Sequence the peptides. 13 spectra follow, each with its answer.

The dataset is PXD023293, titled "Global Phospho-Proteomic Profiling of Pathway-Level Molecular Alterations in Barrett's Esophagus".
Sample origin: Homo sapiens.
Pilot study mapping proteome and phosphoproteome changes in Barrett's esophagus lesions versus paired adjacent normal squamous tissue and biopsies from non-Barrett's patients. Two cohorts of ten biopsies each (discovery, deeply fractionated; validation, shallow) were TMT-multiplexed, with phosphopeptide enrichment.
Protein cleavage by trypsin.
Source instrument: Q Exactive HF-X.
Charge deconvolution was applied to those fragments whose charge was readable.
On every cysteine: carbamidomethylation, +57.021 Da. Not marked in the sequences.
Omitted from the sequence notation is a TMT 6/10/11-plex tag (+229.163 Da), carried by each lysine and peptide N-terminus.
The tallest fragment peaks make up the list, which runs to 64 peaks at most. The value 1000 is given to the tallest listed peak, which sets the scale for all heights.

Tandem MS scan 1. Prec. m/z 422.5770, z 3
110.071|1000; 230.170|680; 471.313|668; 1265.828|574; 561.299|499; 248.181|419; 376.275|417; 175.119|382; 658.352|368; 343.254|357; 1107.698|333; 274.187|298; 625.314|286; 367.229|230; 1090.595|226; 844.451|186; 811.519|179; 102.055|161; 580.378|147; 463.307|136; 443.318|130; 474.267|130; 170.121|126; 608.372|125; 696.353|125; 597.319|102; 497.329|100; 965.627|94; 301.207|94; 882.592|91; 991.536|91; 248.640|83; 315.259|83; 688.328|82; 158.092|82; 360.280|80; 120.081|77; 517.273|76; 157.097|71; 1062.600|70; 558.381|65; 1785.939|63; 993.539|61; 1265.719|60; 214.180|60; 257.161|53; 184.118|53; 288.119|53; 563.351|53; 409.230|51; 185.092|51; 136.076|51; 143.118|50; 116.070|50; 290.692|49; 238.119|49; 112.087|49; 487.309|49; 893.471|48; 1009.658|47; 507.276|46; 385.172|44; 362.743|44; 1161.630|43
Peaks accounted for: [(175.119, "y1"), (274.187, "y2"), (474.267, "y4"), (561.299, "y5"), (658.352, "y6"), (343.254, "b1"), (471.313, "b2"), (608.372, "b3"), (158.092, "y1-NH3"), (257.161, "y2-NH3"), (315.259, "a1"), (443.318, "a2"), (580.378, "a3"), (1265.719, "p"), (157.097, "int PS-CO"), (185.092, "int PS"), (288.119, "int SAE"), (385.172, "int PSAE"), (102.055, "immonium E"), (110.071, "immonium H"), (112.087, "immonium R-NH3"), (230.170, "cleaved tag")]
Suggested sequence: LQHPSAEVR
Confidence: very strong, 99%
PTMs: only the fixed ones; Matched intensity: 51%; Residues the ladder does not order: A6-E7

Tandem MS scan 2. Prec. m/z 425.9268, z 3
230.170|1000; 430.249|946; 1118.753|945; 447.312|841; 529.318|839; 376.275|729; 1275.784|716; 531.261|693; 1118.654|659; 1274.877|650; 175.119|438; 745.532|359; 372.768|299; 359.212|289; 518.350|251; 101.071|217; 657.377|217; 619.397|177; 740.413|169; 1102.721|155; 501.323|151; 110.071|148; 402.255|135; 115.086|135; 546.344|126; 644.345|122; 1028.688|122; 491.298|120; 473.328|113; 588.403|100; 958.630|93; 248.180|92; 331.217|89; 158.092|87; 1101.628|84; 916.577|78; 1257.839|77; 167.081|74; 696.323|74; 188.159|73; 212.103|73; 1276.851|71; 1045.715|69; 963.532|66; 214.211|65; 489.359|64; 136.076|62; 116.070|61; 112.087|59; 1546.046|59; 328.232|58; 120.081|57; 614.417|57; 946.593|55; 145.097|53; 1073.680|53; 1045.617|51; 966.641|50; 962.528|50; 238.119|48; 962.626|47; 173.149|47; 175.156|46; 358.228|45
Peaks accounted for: [(376.275, "y1"), (447.312, "y2"), (518.350, "y3"), (619.397, "y4"), (359.212, "b1"), (430.249, "b2"), (529.318, "b3"), (657.377, "b4"), (740.413, "b5-H2O"), (331.217, "a1"), (402.255, "a2"), (501.323, "a3"), (101.071, "immonium Q"), (230.170, "cleaved tag")]
Suggested sequence: EAVQTAAK
Confidence: very strong, 99%
PTMs: only the fixed ones; Matched intensity: 43%; Residues the ladder does not order: none

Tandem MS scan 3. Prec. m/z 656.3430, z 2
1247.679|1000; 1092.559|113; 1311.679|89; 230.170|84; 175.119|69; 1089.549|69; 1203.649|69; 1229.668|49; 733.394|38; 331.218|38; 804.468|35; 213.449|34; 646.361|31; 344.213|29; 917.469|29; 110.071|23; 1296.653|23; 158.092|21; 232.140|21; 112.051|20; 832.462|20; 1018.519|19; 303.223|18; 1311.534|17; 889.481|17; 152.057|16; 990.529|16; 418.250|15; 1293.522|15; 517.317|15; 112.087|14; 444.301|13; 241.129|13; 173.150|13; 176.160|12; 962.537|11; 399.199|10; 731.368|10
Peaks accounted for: [(175.119, "y1"), (331.218, "b1"), (418.250, "b2"), (517.317, "b3"), (646.361, "b4"), (733.394, "b5"), (832.462, "b6"), (889.481, "b7"), (990.529, "b8"), (158.092, "y1-NH3"), (731.368, "y7-CH4SO"), (917.469, "y9-CH4SO"), (303.223, "a1"), (804.468, "a6"), (962.537, "a8"), (1311.679, "p"), (112.087, "immonium R-NH3"), (230.170, "cleaved tag")]
Suggested sequence: TSVESVGTM(ox)R
Confidence: strong, 90%
PTMs: oxidation on M9; Matched intensity: 26%; Residues the ladder does not order: none

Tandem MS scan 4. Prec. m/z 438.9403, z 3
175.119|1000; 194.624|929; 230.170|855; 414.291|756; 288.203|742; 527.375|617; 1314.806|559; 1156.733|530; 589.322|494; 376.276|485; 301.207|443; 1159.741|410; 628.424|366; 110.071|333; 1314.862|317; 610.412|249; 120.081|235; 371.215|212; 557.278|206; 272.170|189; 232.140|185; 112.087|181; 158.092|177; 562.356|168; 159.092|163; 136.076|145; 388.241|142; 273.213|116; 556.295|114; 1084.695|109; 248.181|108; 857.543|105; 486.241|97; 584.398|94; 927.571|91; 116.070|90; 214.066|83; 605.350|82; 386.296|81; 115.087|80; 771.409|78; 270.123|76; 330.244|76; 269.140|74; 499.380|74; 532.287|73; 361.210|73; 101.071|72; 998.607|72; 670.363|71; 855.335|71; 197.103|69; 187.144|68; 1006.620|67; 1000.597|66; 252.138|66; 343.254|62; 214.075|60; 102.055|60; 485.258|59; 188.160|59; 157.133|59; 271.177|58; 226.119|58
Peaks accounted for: [(175.119, "y1"), (388.241, "y3"), (194.624, "y3^2"), (252.138, "y4^2"), (301.207, "b1"), (414.291, "b2"), (527.375, "b3"), (628.424, "b4"), (927.571, "b7"), (158.092, "y1-NH3"), (371.215, "y3-NH3"), (485.258, "y4-H2O"), (486.241, "y4-NH3"), (556.295, "y5-H2O"), (557.278, "y5-NH3"), (670.363, "y6-NH3"), (771.409, "y7-NH3"), (610.412, "b4-H2O"), (273.213, "a1"), (386.296, "a2"), (499.380, "a3"), (1314.806, "p"), (112.087, "immonium R-NH3"), (230.170, "cleaved tag")]
Suggested sequence: ALLTLADGRR
Confidence: very strong, 99%
PTMs: only the fixed ones; Matched intensity: 54%; Residues the ladder does not order: L5-A6, G8-R9

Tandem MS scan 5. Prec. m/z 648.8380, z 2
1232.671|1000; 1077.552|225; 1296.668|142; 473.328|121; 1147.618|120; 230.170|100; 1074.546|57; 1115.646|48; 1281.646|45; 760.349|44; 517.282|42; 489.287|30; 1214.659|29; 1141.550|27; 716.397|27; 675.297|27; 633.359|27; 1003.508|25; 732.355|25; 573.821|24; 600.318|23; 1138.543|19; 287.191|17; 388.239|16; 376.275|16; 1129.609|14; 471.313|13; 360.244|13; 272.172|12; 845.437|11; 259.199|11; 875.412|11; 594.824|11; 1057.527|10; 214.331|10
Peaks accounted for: [(376.275, "y1"), (473.328, "y2"), (633.359, "y3"), (287.191, "b1"), (388.239, "b2"), (517.282, "b3"), (716.397, "y4-CH4SO"), (845.437, "y5-CH4SO"), (600.318, "b4-CH4SO"), (760.349, "b5-CH4SO"), (259.199, "a1"), (360.244, "a2"), (489.287, "a3"), (1296.668, "p"), (230.170, "cleaved tag")]
Suggested sequence: GTEM(ox)CPK
Confidence: strong, 90%
PTMs: oxidation on M4; Matched intensity: 27%; Residues the ladder does not order: none

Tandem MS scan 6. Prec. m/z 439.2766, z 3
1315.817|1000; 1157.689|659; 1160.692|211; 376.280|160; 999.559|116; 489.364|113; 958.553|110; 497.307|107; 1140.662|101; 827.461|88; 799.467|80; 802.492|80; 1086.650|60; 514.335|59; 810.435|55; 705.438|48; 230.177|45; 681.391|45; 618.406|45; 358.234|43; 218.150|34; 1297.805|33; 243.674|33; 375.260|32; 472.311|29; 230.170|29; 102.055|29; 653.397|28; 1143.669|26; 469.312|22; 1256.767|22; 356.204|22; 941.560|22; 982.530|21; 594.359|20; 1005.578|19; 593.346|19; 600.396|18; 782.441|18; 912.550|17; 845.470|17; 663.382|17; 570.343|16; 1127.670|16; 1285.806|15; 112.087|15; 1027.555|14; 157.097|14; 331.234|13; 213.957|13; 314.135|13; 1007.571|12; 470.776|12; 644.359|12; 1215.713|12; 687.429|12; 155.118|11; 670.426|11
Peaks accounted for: [(376.280, "y1"), (489.364, "y2"), (618.406, "y3"), (705.438, "y4"), (802.492, "y5"), (358.234, "b1"), (514.335, "b2"), (827.461, "b5"), (470.776, "b6^2"), (600.396, "y3-H2O"), (687.429, "y4-H2O"), (941.560, "y6-NH3"), (497.307, "b2-NH3"), (594.359, "b3-NH3"), (681.391, "b4-NH3"), (810.435, "b5-NH3"), (799.467, "a5"), (1315.817, "p"), (314.135, "int PSE"), (102.055, "immonium E"), (112.087, "immonium R-NH3"), (230.170, "cleaved tag")]
Suggested sequence: QRPSEIK
Confidence: very strong, 99%
PTMs: only the fixed ones; Matched intensity: 53%; Residues the ladder does not order: none

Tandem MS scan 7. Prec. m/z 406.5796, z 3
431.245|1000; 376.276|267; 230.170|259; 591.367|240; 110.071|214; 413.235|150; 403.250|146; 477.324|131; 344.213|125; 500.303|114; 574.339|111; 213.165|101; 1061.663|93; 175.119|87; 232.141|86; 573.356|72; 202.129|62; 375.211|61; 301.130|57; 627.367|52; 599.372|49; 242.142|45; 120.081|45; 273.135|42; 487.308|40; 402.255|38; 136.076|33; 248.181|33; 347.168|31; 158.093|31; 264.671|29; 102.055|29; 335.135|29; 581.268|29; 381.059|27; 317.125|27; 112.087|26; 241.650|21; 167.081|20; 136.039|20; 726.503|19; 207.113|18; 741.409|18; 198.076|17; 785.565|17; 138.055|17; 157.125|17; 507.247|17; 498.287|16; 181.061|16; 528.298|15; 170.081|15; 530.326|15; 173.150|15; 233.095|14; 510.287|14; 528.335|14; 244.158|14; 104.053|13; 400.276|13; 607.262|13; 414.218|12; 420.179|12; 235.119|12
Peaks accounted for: [(376.276, "y1"), (477.324, "y2"), (591.367, "y3"), (344.213, "b1"), (431.245, "b2"), (528.298, "b3"), (627.367, "b4"), (741.409, "b5"), (573.356, "y3-H2O"), (574.339, "y3-NH3"), (413.235, "b2-H2O"), (414.218, "b2-NH3"), (510.287, "b3-H2O"), (403.250, "a2"), (500.303, "a3"), (599.372, "a4"), (230.170, "cleaved tag")]
Suggested sequence: NSPVNTK
Confidence: very strong, 99%
PTMs: only the fixed ones; Matched intensity: 63%; Residues the ladder does not order: none

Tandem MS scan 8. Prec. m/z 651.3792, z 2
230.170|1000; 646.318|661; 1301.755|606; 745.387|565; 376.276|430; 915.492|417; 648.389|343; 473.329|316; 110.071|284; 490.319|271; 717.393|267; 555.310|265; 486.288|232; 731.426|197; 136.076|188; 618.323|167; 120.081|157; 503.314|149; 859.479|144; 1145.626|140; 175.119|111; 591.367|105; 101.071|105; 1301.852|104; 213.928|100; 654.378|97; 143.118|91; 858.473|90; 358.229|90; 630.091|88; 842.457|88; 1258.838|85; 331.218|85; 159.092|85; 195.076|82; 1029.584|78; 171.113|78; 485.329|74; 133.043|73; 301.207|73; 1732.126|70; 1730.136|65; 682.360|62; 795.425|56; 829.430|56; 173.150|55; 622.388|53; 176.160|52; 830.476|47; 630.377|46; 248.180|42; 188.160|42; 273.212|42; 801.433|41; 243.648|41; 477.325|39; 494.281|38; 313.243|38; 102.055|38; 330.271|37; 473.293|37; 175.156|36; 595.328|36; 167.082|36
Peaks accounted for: [(376.276, "y1"), (473.329, "y2"), (331.218, "b1"), (494.281, "b2"), (595.328, "b3"), (682.360, "b4"), (829.430, "b5"), (801.433, "a5"), (1301.755, "p"), (120.081, "immonium F"), (136.076, "immonium Y"), (230.170, "cleaved tag")]
Suggested sequence: TYTSFPK
Confidence: strong, 90%
PTMs: only the fixed ones; Matched intensity: 31%; Residues the ladder does not order: none

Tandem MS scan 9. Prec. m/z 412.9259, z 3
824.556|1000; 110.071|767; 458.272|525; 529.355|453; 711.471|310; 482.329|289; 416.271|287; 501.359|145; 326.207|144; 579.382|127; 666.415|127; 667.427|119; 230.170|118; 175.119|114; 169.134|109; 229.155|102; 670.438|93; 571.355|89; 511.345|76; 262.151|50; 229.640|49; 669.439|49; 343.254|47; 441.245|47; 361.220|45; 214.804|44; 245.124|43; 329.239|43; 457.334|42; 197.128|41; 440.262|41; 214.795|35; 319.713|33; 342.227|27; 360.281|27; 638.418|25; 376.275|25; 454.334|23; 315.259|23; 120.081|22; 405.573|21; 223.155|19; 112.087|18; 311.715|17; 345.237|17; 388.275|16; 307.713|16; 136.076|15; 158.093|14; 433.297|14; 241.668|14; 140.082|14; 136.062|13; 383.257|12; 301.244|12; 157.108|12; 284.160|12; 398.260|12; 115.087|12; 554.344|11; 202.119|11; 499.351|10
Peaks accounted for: [(175.119, "y1"), (262.151, "y2"), (361.220, "y3"), (458.272, "y4"), (229.640, "y4^2"), (571.355, "y5"), (329.239, "b1"), (416.271, "b2"), (529.355, "b3"), (666.415, "b4"), (157.108, "y1-H2O"), (158.093, "y1-NH3"), (245.124, "y2-NH3"), (440.262, "y4-H2O"), (441.245, "y4-NH3"), (398.260, "b2-H2O"), (511.345, "b3-H2O"), (301.244, "a1"), (388.275, "a2"), (501.359, "a3"), (638.418, "a4"), (169.134, "int PV-CO"), (197.128, "int PV"), (284.160, "int PVS"), (110.071, "immonium H"), (112.087, "immonium R-NH3"), (230.170, "cleaved tag")]
Suggested sequence: VSIHLPVSR
Confidence: very strong, 99%
PTMs: only the fixed ones; Matched intensity: 54%; Residues the ladder does not order: none

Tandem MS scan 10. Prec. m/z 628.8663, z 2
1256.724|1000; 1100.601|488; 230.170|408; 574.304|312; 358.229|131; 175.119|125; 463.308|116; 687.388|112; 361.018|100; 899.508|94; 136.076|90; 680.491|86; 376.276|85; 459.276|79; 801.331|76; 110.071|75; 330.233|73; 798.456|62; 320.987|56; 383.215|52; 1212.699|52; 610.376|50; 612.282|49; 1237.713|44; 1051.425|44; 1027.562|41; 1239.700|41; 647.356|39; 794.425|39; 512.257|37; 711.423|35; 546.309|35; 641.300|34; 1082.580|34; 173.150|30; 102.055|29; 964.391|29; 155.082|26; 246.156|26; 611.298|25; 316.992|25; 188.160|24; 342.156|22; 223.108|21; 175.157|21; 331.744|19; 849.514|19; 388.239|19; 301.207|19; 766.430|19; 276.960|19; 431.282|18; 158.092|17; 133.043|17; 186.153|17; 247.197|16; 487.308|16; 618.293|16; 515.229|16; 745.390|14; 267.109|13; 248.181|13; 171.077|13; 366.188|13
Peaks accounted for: [(376.276, "y1"), (463.308, "y2"), (610.376, "y3"), (711.423, "y4"), (798.456, "y5"), (899.508, "y6"), (358.229, "b1"), (459.276, "b2"), (546.309, "b3"), (647.356, "b4"), (794.425, "b5"), (330.233, "a1"), (431.282, "a2"), (766.430, "a5"), (1256.724, "p"), (230.170, "cleaved tag")]
Suggested sequence: QTSTFSK
Confidence: very strong, 99%
PTMs: only the fixed ones; Matched intensity: 48%; Residues the ladder does not order: none

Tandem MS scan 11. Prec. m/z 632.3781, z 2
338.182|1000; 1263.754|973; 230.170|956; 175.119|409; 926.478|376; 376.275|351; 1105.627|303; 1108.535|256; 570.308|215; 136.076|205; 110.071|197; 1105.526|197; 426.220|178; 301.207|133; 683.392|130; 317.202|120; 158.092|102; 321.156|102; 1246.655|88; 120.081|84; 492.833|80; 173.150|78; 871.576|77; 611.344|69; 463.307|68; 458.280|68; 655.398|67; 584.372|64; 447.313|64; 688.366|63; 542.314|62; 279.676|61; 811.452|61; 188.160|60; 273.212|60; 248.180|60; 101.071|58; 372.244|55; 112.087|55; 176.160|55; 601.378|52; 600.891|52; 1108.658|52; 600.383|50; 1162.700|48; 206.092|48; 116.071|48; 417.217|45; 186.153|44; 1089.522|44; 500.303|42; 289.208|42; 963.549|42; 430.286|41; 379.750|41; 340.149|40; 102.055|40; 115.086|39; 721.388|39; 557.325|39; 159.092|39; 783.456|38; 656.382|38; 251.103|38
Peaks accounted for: [(376.275, "y1"), (463.307, "y2"), (963.549, "y8"), (301.207, "b1"), (372.244, "b2"), (500.303, "b4"), (557.325, "b5"), (688.366, "b6"), (273.212, "a1"), (1263.754, "p"), (230.170, "cleaved tag")]
Suggested sequence: AAGAGMISK
Confidence: strong, 90%
PTMs: only the fixed ones; Matched intensity: 32%; Residues the ladder does not order: G3-A4

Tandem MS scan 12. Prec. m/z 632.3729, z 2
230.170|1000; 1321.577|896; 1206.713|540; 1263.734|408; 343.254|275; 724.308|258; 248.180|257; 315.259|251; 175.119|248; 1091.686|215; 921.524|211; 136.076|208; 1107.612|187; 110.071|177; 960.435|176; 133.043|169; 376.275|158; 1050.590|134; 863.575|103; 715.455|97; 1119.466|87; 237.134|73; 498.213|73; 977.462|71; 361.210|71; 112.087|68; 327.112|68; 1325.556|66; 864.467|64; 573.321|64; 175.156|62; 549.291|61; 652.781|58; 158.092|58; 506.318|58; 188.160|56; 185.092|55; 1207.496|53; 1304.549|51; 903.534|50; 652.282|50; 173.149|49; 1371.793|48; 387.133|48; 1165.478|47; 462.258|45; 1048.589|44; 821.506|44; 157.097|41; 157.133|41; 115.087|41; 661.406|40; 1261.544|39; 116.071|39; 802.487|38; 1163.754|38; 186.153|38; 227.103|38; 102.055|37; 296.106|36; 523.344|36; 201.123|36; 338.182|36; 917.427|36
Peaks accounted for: [(376.275, "y1"), (715.455, "y4"), (802.487, "y5"), (903.534, "y6"), (361.210, "b1"), (462.258, "b2"), (549.291, "b3"), (1263.734, "p"), (102.055, "immonium E"), (230.170, "cleaved tag")]
Suggested sequence: MTSPLEK
Confidence: strong, 90%
PTMs: only the fixed ones; Matched intensity: 24%; Residues the ladder does not order: P4-E6

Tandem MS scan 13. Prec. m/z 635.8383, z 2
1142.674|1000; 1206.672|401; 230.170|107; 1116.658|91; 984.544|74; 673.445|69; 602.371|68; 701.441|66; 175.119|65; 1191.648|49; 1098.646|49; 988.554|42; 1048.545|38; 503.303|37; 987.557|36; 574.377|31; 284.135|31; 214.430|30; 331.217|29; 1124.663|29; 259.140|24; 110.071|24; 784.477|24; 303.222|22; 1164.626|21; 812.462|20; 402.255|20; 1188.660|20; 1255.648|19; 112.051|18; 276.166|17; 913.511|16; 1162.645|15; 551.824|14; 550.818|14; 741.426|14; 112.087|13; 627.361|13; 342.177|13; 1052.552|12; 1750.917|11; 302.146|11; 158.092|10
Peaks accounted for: [(175.119, "y1"), (276.166, "y2"), (331.217, "b1"), (402.255, "b2"), (503.303, "b3"), (602.371, "b4"), (701.441, "b5"), (158.092, "y1-NH3"), (259.140, "y2-NH3"), (784.477, "b6-CH4SO"), (303.222, "a1"), (574.377, "a4"), (673.445, "a5"), (112.087, "immonium R-NH3"), (230.170, "cleaved tag")]
Suggested sequence: TATVVM(ox)M(ox)TR
Confidence: strong, 90%
PTMs: oxidation on M6 and oxidation on M7; Matched intensity: 22%; Residues the ladder does not order: none